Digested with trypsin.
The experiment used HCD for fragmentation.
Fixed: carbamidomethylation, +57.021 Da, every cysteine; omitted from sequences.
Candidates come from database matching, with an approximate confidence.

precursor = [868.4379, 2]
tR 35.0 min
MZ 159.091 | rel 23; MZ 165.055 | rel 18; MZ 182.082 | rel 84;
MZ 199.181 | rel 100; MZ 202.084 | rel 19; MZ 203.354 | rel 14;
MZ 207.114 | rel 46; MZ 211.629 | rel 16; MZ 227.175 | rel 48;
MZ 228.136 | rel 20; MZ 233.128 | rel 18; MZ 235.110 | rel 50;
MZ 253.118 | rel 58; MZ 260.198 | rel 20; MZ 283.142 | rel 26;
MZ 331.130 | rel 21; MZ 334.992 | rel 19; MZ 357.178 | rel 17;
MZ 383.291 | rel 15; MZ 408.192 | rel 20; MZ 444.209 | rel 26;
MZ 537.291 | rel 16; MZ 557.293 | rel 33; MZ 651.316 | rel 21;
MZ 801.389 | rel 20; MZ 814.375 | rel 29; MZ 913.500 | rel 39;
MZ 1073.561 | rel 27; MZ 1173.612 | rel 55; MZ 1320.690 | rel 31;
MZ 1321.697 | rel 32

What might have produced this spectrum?
ILSNELKDPYFYAY (very strong)

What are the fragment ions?
182.082 [y1], 253.118 [y2], 227.175 [b2], 557.293 [b5], 913.500 [b8], 1173.612 [b10], 1320.690 [b11], 235.110 [y2-H2O], 199.181 [a2], 202.084 [int SN], 357.178 [int NEL], 408.192 [int PYF], 444.209 [int LSNE], 1321.697 [b11 isotope]

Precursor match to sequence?
Compared with the calculated m/z (868.4325), the error amounts to +6.2 ppm.

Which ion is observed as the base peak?
Assignment for m/z 199.181: a2, i.e. the first 2 residues (IL), charge 1+, minus CO.

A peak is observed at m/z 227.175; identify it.
m/z 227.175 is identified as b2, representing the first 2 residues (IL), charge 1+.

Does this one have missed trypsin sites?
Missed sites: 1, after K7.